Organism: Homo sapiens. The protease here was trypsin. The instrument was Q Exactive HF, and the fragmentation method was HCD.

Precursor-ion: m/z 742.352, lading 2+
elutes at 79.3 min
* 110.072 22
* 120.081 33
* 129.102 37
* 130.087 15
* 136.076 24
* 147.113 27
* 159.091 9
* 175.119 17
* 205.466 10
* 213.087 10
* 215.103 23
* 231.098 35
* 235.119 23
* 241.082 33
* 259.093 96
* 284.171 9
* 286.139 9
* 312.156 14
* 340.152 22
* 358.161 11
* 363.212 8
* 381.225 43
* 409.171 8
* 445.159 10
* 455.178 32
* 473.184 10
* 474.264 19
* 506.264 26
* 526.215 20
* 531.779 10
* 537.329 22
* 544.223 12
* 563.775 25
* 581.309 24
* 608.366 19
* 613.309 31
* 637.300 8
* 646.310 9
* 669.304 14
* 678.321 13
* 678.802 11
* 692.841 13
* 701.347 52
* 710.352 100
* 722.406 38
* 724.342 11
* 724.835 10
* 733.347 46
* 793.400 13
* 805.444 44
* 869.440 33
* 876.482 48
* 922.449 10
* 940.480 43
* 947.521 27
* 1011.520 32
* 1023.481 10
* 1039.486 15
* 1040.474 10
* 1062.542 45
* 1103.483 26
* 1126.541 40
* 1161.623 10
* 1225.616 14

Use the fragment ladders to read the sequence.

The precursor at m/z 742.352 with charge 2+ has a neutral mass of 1482.689 Da.

y series, read from the C-terminus, beginning at water plus a proton (19.018):
y1 147.113: +128.095 = K
y2 284.171: +137.058 = H
y3 381.225: +97.054 = P
y4 537.329: +156.104 = R
y5 608.366: +71.037 = A
y6 722.406: +114.040 = N
y7 869.440: +147.034 = M(+15.99)
y8 940.480: +71.040 = A
y9 1011.520: +71.040 = A
y10 1126.541: +115.021 = D
y11 1225.616: +99.075 = V
MH+ minus the last y ion: 258.08 = tentatively E + E

b-ion ladder, read starting at the N-terminus, from a single proton (1.007):
b2 259.093: +258.086 = tentatively E + E
b3 358.161: +99.068 = V
b4 473.184: +115.023 = D
b5 544.223: +71.039 = A
b? 1103.483: +559.260 = unidentified residues
From the last b ion to the whole peptide (MH+ - H2O): 362.20 = unidentified residues

Result: {258.086}VDAAM(+15.99)NARPHK, incomplete where a mass is shown.

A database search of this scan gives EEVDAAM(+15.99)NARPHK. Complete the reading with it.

258.086 Da is EE, whose residues add up to 258.085.
Its calculated mass is 1482.689 Da, and the precursor gives 1482.689.

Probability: 0.99
Peaks accounted for:
710.352  parent-64^2+
259.093  b2
876.482  y8-64
733.347  parent-18^2+
1062.542  y10-64
805.444  y7-64
940.480  y8
381.225  y3
1126.541  y10
722.406  y6
129.102  y1-18
231.098  a2
869.440  y7
241.082  b2-18
455.178  b4-18
1011.520  y9
613.309  y11^2+
947.521  y9-64
147.113  y1
506.264  y9^2+
1103.483  b10
563.775  y10^2+
581.309  y11-64^2+
235.119  int. PH
215.103  int. VD
537.329  y4
340.152  b3-18
110.072  imm. H
526.215  b5-18
608.366  y5
474.264  y9-64^2+
130.087  y1-17
1039.486  b10-64
669.304  b12^2+
1225.616  y11
544.223  b5
358.161  b3
531.779  y10-64^2+
473.184  b4
284.171  y2
286.139  int. VDA
363.212  y3-18